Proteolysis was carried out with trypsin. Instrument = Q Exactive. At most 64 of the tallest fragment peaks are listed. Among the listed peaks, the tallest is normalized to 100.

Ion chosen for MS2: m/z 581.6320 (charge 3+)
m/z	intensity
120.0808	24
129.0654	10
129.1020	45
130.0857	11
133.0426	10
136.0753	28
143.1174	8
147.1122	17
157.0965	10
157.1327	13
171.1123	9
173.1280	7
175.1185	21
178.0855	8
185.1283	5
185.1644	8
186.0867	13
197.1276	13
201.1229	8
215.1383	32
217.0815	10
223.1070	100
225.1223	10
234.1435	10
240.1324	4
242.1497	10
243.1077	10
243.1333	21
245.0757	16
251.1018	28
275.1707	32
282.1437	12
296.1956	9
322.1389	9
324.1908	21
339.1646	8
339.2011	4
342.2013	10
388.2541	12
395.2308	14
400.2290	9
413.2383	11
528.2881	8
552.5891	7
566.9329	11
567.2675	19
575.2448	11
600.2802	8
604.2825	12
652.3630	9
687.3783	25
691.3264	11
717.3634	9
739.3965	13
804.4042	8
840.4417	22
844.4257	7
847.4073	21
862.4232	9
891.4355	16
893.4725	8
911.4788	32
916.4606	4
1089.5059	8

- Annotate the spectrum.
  {"y1 +K": 147.1122, "y3 +GA": 275.1707, "y4 +I": 388.2541, "y7 +GNQ": 687.3783, "y8 +C[Carbamidomethyl]": 847.4073, "y11 +GGQ": 1089.5059, "b2 +EL": 243.1333, "b3 +V": 342.2013, "b4 +A": 413.2383, "y1-H2O": 129.1020, "y1-NH3": 130.0857, "y2-NH3": 201.1229, "b2-H2O": 225.1223, "b3-H2O": 324.1908, "b4-H2O": 395.2308, "a2": 215.1383, "IGA internal": 242.1497, "QGG internal": 243.1077, "immonium C(cam)": 133.0426}

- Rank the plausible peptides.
  ELVAIQGGQC[Carbamidomethyl]GNQIGAK
Confidence in the match: 99%

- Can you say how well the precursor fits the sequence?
  The theoretical value, m/z 581.6333, yields a relative error of -2.3 ppm.

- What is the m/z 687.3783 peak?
  m/z 687.3783 represents y7, namely the last 7 residues (GNQIGAK), charge 1+.